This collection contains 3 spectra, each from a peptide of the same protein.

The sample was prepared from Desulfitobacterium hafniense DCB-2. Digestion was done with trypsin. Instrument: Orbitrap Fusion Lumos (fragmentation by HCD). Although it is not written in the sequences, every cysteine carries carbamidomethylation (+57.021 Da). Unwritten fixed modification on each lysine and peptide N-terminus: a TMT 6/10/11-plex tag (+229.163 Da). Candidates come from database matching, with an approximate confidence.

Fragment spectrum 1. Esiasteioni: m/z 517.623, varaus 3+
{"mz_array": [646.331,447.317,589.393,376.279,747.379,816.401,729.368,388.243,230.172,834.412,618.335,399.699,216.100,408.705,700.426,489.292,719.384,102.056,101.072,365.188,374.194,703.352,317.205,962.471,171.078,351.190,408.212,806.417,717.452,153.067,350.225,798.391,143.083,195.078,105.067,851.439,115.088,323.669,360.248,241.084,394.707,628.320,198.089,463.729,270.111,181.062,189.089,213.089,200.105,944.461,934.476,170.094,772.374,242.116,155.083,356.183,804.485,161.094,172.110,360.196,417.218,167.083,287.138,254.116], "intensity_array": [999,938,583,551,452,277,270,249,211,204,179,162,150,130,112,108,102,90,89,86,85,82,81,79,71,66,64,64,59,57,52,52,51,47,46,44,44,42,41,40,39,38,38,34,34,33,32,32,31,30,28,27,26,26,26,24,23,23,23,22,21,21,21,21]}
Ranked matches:
1. SAEETSQAAAK [0.99]
Fragment ions: {"immonium Q": 101.072, "immonium E": 102.056, "int. AA-CO": 115.088, "int. AA": 143.083, "int. TS-CO": 161.094, "int. TS-H2O": 171.078, "int. QA-CO": 172.110, "int. TS": 189.089, "int. SQ-H2O": 198.089, "int. QA": 200.105, "int. SQ": 216.100, "cleaved tag": 230.172, "int. SQA": 287.138, "b1": 317.205, "a2": 360.248, "y1": 376.279, "b2": 388.243, "y2": 447.317, "a3": 489.292, "y4": 589.393, "a4": 618.335, "b4-H2O": 628.320, "b4": 646.331, "y5-NH3": 700.426, "y5": 717.452, "a5": 719.384, "b5-H2O": 729.368, "b5": 747.379, "y6": 804.485, "a6": 806.417, "b6-H2O": 816.401, "b6": 834.412, "a7": 934.476, "b7-H2O": 944.461, "b7": 962.471}

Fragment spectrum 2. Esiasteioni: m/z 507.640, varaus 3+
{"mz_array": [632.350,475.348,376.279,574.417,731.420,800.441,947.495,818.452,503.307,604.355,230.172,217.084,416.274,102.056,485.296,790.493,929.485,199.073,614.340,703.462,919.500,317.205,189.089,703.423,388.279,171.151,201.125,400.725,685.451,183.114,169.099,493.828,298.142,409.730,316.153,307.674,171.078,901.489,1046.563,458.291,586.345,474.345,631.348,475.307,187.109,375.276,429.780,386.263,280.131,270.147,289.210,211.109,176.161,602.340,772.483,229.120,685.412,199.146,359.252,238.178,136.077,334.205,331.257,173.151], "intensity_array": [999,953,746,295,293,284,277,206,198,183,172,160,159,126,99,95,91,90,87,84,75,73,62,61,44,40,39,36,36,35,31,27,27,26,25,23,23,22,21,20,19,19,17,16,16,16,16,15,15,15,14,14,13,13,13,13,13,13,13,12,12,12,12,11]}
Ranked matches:
1. SVSEVSEVVK [0.99]
Fragment ions: {"immonium E": 102.056, "int. VS-H2O": 169.099, "int. VV-CO": 171.151, "int. VS": 187.109, "int. SE-CO": 189.089, "int. SE-H2O": 199.073, "int. VV": 199.146, "int. EV-CO": 201.125, "int. EV-H2O": 211.109, "int. SE": 217.084, "int. EV": 229.120, "cleaved tag": 230.172, "y2^2": 238.178, "a1": 289.210, "int. VSE-H2O": 298.142, "int. VSE": 316.153, "b1": 317.205, "y1-NH3": 359.252, "y1": 376.279, "a2": 388.279, "b2": 416.274, "a3": 475.307, "y2": 475.348, "b3-H2O": 485.296, "b3": 503.307, "y3": 574.417, "a4": 604.355, "b4-H2O": 614.340, "b4": 632.350, "y4-H2O": 685.451, "a5": 703.423, "y4": 703.462, "b5": 731.420, "y5-H2O": 772.483, "y5": 790.493, "b6-H2O": 800.441, "b6": 818.452, "a7": 919.500, "b7-H2O": 929.485, "b7": 947.495, "b8": 1046.563}

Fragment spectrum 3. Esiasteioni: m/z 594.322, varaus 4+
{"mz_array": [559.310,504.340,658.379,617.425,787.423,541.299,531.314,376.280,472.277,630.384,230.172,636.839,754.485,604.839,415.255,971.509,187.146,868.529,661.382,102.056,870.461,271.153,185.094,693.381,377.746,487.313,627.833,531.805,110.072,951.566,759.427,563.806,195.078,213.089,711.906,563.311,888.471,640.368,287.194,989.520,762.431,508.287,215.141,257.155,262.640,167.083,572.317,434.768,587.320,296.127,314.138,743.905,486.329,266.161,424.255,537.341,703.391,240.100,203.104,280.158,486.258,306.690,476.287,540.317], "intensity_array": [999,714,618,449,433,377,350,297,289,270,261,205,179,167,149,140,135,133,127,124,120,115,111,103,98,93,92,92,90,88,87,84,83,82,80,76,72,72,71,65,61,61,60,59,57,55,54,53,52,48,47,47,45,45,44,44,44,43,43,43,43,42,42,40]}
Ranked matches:
1. GQGSVETTIEQM(+15.99)NHIQK [0.99]
Fragment ions: {"immonium E": 102.056, "immonium H": 110.072, "int. TT-H2O": 185.094, "int. TI-CO": 187.146, "int. TT": 203.104, "int. TI": 215.141, "cleaved tag": 230.172, "b1": 287.194, "y1": 376.280, "y4^2": 377.746, "b2": 415.255, "y5^2": 434.768, "b3": 472.277, "y6-CH4SO^2": 476.287, "y2-H2O": 486.329, "y2-NH3": 487.313, "y2": 504.340, "y6^2": 508.287, "a4": 531.314, "y7-CH4SO^2": 540.317, "b4-H2O": 541.299, "b4": 559.310, "y7-NH3^2": 563.806, "y7^2": 572.317, "y8-CH4SO^2": 604.839, "y3": 617.425, "y8-H2O^2": 627.833, "a5": 630.384, "y8^2": 636.839, "b5-H2O": 640.368, "b5": 658.379, "y9-CH4SO^2": 661.382, "y9^2": 693.381, "y10-CH4SO^2": 711.906, "y10^2": 743.905, "y4": 754.485, "a6": 759.427, "b6": 787.423, "y5": 868.529, "b7-H2O": 870.461, "b7": 888.471, "y6-CH4SO": 951.566, "b8-H2O": 971.509, "b8": 989.520}

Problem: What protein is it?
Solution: Methyl-accepting chemotaxis sensory transducer with Cache sensor (Dhaf_0078, B8FY42).

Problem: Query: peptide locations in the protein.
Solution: SVSEVSEVVK (330-339), SAEETSQAAAK (358-368), GQGSVETTIEQMNHIQK (369-385).

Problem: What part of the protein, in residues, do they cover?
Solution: 38 of its 588 residues (6%).